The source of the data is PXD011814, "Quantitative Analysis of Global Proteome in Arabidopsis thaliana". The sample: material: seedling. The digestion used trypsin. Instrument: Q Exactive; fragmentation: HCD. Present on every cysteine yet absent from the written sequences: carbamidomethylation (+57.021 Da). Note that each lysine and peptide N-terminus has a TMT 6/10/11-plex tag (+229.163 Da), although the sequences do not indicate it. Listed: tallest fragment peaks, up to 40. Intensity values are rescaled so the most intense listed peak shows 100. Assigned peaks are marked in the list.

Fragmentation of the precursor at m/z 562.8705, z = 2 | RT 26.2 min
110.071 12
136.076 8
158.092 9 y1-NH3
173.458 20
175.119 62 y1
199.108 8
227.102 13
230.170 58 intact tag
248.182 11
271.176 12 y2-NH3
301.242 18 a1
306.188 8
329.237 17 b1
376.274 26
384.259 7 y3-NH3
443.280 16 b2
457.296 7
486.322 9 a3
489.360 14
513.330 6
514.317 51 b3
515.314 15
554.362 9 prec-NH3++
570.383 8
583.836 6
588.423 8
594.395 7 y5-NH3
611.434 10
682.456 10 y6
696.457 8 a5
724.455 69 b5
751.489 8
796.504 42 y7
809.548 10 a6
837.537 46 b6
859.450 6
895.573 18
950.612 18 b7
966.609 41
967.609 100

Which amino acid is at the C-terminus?
Arginine, i.e. R.

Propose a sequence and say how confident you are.
VNAPLLLR
Confidence: 99%
Lower-ranked matches: none

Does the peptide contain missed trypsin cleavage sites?
There are none.